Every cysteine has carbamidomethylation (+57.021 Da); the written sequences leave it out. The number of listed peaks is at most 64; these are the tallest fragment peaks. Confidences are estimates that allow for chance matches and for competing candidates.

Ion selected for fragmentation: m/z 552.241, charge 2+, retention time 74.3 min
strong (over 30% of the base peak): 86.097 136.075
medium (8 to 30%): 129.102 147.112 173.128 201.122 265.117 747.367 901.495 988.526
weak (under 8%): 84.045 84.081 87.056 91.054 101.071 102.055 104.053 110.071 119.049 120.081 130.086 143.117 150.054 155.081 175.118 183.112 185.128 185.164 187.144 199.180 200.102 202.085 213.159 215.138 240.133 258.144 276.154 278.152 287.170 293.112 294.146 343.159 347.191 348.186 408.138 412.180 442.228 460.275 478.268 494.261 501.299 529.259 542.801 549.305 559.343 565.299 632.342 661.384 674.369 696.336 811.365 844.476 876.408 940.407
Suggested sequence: YEDM(+15.99)ASLMK
Match confidence: 60%
Not ruled out: YEDMASLM(+15.99)K, 40%
Protein match: 14-3-3 domain-containing protein (ywhaz, A0A671TNW1)
Residues: 20-28
Measured neutral mass: 1102.467 Da
Annotation (top candidate): 84.045 = immonium E-H2O | 84.081 = immonium K-NH3 | 86.097 = immonium L/I | 102.055 = immonium E | 104.053 = immonium M | 129.102 = y1-H2O | 130.086 = y1-NH3 | 136.075 = immonium Y | 147.112 = y1 | 265.117 = a2 | 278.152 = y2 | 293.112 = b2 | 408.138 = b3 | 478.268 = y4 | 549.305 = y5 | 632.342 = y6-CH4SO | 696.336 = y6 | 747.367 = y7-CH4SO | 811.365 = y7 | 876.408 = y8-CH4SO | 940.407 = y8
Probably mixed in: ISGGLDVLAEK, charge 2, m/z 551.31; its peaks: 201.122 = b2 | 258.144 = b3 | 276.154 = y2 | 347.191 = y3 | 460.275 = y4 | 559.343 = y5 | 674.369 = y6 | 844.476 = y8 | 901.495 = y9 | 988.526 = y10

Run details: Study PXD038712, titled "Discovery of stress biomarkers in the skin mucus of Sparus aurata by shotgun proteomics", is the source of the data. Taxon: Sparus aurata. Sample conditions: material: skin mucus; treatment: repeated net-handling. The digesting enzyme was trypsin. MS used: Q Exactive.